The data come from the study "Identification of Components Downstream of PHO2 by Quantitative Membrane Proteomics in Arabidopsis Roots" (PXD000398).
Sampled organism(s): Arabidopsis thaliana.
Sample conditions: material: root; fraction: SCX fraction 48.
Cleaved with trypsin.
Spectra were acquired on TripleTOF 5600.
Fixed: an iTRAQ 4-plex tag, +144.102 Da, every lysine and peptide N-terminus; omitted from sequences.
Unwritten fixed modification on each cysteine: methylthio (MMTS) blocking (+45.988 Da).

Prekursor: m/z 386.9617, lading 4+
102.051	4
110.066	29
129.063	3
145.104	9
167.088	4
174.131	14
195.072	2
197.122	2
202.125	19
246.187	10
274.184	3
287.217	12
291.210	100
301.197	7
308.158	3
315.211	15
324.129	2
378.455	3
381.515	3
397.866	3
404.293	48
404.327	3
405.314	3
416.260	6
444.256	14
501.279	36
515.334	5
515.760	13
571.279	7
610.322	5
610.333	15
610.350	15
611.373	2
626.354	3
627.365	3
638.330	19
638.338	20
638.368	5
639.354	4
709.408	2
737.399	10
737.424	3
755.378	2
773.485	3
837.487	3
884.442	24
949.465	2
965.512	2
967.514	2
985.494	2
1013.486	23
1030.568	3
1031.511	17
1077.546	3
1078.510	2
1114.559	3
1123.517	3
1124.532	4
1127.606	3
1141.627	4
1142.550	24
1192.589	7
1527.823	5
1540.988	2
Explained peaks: 291.210 y1 +K, 404.293 y2 +L, 315.211 b2 +GL, 444.256 b3 +E, 501.279 b4 +G, 638.338 b5 +H, 737.399 b6 +V, 884.442 b7 +M[Oxidation], 1013.486 b8 +E, 571.279 b9^2 +Q, 274.184 y1-17, 515.334 y3-17, 1077.546 b9-64, 1123.517 b9-18, 1124.532 b9-17, 287.217 a2, 416.260 a3, 709.408 a6, 985.494 a8, 324.129 internal-EGH
Proposed peptide: GLEGHVM[Oxidation]EQLK, 99%
Modifications: oxidation on M7
Explained intensity: 54%
Backbone bonds with an ion: 9 of 10
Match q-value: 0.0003
Residues whose order the peaks leave open: G1-L2